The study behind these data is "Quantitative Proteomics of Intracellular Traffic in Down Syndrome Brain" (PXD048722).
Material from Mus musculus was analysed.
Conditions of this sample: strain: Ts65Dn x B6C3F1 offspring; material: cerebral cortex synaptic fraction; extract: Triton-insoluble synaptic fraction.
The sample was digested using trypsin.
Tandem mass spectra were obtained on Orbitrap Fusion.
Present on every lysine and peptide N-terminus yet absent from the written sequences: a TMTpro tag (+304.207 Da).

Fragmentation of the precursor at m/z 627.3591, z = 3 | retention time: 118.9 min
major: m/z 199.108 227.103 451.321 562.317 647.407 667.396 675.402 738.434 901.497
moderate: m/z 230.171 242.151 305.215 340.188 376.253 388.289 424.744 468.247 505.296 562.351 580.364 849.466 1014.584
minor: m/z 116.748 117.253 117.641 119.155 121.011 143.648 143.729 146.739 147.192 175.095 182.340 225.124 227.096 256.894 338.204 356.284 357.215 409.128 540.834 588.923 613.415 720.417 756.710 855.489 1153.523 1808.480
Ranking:
1) AEGIPELQASEK (0.99)
PTMs: only the fixed ones
Formula: C70[13C]14H140N16[15N]4O27
Calculated monoisotopic mass: 1879.0548 Da
Mass error: +0.4 ppm
Observed mass: 1879.055 Da
Interpreted peaks: 675.402 = b4, 562.317 = b3, 227.103 = int PE, 647.407 = a4, 451.321 = y1, 667.396 = y3, 901.497 = b6, 738.434 = y4, 199.108 = int PE-CO, 580.364 = y2, 376.253 = b1, 505.296 = b2, 340.188 = int IPE, 468.247 = int PELQ, 1014.584 = b7, 305.215 = whole tag, 242.151 = int LQ, 849.466 = y5-NH3, 562.351 = y2-H2O, 424.744 = y5-H2O++, 720.417 = y4-H2O